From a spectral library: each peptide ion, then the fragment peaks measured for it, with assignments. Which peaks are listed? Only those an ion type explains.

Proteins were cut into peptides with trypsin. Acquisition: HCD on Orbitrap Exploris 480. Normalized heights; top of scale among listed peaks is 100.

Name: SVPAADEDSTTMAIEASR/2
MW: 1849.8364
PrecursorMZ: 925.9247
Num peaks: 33
159.113 25 a2
169.097 53 b2-H2O
175.119 8 y1
187.073 3 int(AD)
187.108 6 b2
240.134 35 int(PAA)
245.077 3 int(DE)
258.109 4 int(AAD)
262.151 6 y2
284.162 3 b3
333.188 16 y3
337.189 3 b4-H2O
355.161 40 int(PAAD)
462.231 25 y4
484.202 15 int(PAADE)
575.315 15 y5
599.229 20 int(PAADED)
646.352 21 y6
777.391 17 y7
823.869 11 y16-H2O^2
832.875 100 y16^2
878.439 22 y8
979.488 26 y9
1066.519 49 y10
1163.547 5 y11-H2O
1181.548 58 y11
1292.573 6 y12-H2O
1310.589 36 y12
1425.617 50 y13
1478.655 3 y14-H2O
1496.654 45 y14
1567.691 22 y15
1664.746 19 y16
Estimated probability: 0.99

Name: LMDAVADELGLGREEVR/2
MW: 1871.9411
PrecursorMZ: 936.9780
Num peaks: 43
175.119 48 y1
217.137 15 a2
245.131 5 b2
257.160 4 y2-NH3
274.187 61 y2
286.140 6 int(DAV)
318.109 6 int(MDA)
360.157 22 b3
403.235 8 y3
417.179 5 int(MDAV)
431.196 18 b4
502.272 5 a5
514.796 21 y9^2
530.259 6 b5
532.270 6 y4
570.311 6 y10-H2O^2
579.317 100 y10^2
636.830 5 y11^2
672.348 7 y12^2
716.332 4 b7
721.883 4 y13^2
728.368 12 y6-NH3
745.395 5 y6
757.402 91 y14^2
814.917 12 y15^2
880.445 4 y16^2
898.470 18 y8-NH3
915.499 6 y8
927.974 14 prec-H2O^2
1011.557 7 y9-NH3
1028.581 7 y9
1140.601 8 y10-NH3
1157.625 8 y10
1255.624 11 y11-NH3
1326.664 26 y12-NH3
1343.694 10 y12
1425.729 7 y13-NH3
1470.736 6 b14
1496.762 4 y14-NH3
1571.770 6 a15
1599.772 29 b15
1611.806 6 y15-NH3
1698.843 8 b16
Estimated probability: 0.99

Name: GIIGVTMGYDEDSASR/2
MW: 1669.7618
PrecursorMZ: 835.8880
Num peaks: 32
129.102 22 int(GV-CO)
136.076 21 Imm-Y
143.118 41 a2
157.097 7 int(GV)
171.113 34 b2
175.119 30 y1
201.124 11 int(VT)
205.101 7 int(TM-CO)
233.095 6 int(TM)
240.134 7 int(GVT-H2O)
258.144 15 int(GVT)
262.153 8 y2
270.183 5 int(IGV)
284.197 11 b3
313.223 12 a4
341.219 34 b4
371.231 7 int(IGVT)
412.291 17 a5
420.221 100 y4
440.290 5 b5
517.238 6 y5-H2O
535.247 22 y5
664.289 37 y6
779.315 20 y7
942.384 18 y8
999.401 87 y9
1130.440 42 y10
1213.485 6 y11-H2O
1231.491 95 y11
1330.564 12 y12
1387.581 41 y13
1500.678 6 y14
Estimated probability: 0.99